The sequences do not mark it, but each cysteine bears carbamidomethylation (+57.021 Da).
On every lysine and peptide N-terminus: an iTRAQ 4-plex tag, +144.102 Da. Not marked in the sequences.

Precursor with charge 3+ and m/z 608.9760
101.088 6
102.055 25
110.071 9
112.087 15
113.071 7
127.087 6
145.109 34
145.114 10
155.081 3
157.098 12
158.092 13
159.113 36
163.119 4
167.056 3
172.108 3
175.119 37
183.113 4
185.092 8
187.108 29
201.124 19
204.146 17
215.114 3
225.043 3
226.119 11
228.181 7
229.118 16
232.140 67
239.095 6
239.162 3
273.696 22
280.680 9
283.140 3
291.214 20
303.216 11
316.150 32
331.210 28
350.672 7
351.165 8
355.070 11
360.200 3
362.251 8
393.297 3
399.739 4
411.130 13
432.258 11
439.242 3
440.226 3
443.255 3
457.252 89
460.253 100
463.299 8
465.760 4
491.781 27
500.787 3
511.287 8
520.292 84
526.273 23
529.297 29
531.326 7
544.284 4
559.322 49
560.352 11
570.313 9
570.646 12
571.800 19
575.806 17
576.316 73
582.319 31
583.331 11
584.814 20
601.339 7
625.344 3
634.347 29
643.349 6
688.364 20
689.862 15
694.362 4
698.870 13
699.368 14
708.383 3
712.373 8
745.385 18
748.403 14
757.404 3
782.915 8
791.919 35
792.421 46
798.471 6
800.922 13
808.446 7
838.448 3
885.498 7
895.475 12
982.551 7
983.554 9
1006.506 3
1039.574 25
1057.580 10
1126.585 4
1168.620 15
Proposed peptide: SVEVEGPSKS[Phospho]PQGR
P(correct): 99%
Modifications: phosphorylation on S10; Chemical formula: C68[13C]6H126N21[15N]2O28P; Calculated mass: 1823.9022 Da; Mass error: +2.2 ppm; Matched intensity: 62%; Cleavages seen: 10 of 13; Neutral mass: 1823.906 Da; Order taken from the database: P7-K9, Q12-G13
Peak annotations: 102.055 immonium E | 112.087 immonium R-NH3 | 127.087 internal-GP-CO | 145.109 intact tag | 155.081 internal-GP | 157.098 internal-PS-CO | 158.092 y1-NH3 | 175.119 y1 | 185.092 internal-PS | 201.124 internal-VE-CO | 204.146 a1 | 215.114 y2-NH3 | 226.119 internal-PQ | 229.118 internal-VE | 232.140 b1 | 283.140 internal-PQG | 303.216 a2 | 331.210 b2 | 360.200 y3 | 399.739 y6-H3PO4++ | 432.258 a3 | 439.242 y4-H2O | 440.226 y4-NH3 | 443.255 y7-H3PO4++ | 457.252 y4 | 460.253 b3 | 491.781 y8-H3PO4++ | 520.292 y9-H3PO4++ | 526.273 y5-H3PO4 | 531.326 a4 | 559.322 b4 | 576.316 p-H3PO4+++ | 584.814 y10-H3PO4++ | 601.339 b9++ | 634.347 y11-H3PO4++ | 688.364 b5 | 698.870 y12-H3PO4++ | 699.368 y12-H3PO4++ isotope | 745.385 b6 | 748.403 b12-H3PO4++ | 798.471 y6-H3PO4 | 885.498 y7-H3PO4 | 982.551 y8-H3PO4 | 1039.574 y9-H3PO4 | 1168.620 y10-H3PO4

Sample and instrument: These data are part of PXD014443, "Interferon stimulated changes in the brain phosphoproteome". Sample source (organism): Mus musculus. Cleavage enzyme: trypsin. MS used: Q Exactive.